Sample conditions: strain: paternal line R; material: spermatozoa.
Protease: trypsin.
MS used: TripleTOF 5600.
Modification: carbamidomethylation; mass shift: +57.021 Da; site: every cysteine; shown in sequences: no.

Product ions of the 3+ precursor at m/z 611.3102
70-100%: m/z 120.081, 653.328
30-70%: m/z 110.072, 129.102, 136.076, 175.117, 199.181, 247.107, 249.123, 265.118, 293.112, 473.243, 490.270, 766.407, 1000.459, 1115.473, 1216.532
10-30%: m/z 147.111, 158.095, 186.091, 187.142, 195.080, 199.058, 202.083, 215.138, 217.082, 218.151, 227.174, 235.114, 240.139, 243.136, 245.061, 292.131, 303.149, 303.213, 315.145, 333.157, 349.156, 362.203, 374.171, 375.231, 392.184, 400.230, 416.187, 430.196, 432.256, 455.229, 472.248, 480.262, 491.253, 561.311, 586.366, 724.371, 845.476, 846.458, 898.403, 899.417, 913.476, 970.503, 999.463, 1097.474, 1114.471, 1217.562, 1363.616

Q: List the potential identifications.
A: EYVLTQQGFIYQGSAK
Confidence in the match: almost certain, 99%

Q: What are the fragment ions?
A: 120.081 Imm-F | 129.102 y1-18 | 136.076 Imm-Y | 147.111 y1 | 218.151 y2 | 265.118 a2 | 293.112 b2 | 333.157 internal QGF | 362.203 y4 | 374.171 b3-18 | 392.184 b3 | 472.248 y5-18 | 473.243 y5-17 | 490.270 y5 | 653.328 y6 | 766.407 y7 | 913.476 y8 | 970.503 y9

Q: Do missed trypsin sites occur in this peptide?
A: No.

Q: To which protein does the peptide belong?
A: Protein-glutamine gamma-glutamyltransferase 2 (TGM2, A0A5F9DES5), residues 310 to 325.

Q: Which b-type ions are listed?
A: b2 and b3.